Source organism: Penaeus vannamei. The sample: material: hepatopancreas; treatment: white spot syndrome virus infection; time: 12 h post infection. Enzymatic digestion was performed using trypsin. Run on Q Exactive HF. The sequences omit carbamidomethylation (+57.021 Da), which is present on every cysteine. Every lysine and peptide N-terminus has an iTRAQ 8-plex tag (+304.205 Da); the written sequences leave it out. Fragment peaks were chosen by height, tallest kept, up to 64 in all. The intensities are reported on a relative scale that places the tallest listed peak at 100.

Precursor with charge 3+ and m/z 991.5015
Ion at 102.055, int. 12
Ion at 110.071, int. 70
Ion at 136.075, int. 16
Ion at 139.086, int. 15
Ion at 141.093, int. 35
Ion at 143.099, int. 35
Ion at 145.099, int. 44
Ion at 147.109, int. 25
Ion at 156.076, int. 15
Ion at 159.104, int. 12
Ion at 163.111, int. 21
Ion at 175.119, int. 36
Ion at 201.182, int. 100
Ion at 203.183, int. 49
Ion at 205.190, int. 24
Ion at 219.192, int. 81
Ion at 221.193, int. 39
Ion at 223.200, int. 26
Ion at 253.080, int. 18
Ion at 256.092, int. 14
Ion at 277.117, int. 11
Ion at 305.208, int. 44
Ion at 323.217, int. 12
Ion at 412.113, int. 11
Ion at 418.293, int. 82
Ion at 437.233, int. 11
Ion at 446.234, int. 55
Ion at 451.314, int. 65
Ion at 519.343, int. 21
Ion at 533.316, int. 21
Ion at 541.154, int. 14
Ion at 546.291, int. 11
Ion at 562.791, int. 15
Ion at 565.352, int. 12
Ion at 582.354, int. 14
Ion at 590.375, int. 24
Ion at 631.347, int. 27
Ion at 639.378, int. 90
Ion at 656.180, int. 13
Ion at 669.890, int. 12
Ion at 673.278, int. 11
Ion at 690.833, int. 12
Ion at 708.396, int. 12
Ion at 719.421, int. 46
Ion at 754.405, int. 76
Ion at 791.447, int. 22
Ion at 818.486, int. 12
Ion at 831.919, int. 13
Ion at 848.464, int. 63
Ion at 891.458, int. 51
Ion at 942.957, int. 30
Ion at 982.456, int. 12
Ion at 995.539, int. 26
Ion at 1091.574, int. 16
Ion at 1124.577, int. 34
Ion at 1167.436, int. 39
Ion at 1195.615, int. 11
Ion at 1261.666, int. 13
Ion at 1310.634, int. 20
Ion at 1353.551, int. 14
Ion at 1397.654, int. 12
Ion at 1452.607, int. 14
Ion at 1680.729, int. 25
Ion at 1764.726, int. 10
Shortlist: {"LTAEEFEADSAAGDGLSIHN(+0.98)GMK": "99%"}
Modified residues: deamidation on N20
Chemical formula: C113[13C]14H202N32[15N]2O45S
Calculated mass: 2971.4694 Da
Matched intensity: 47%
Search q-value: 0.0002
Protein: Melanization interactin protein (C7M84_011383, A0A3R7MUX2)
Organism: Penaeus vannamei
Observed mass: 2971.483 Da
Residues the ladder does not order: A11-D14, G15-L16, S17-I18
What each peak is:
- 451.314: y1
- 582.354: y2
- 639.378: y3
- 754.405: y4
- 891.458: y5
- 446.234: y5++
- 1091.574: y7
- 546.291: y7++
- 1261.666: y9
- 631.347: y9++
- 831.919: y14++
- 418.293: b1
- 519.343: b2
- 590.375: b3
- 719.421: b4
- 848.464: b5
- 995.539: b6
- 1124.577: b7
- 1195.615: b8
- 1310.634: b9
- 1397.654: b10
- 277.117: int(EF)
- 102.055: E immonium
- 110.071: H immonium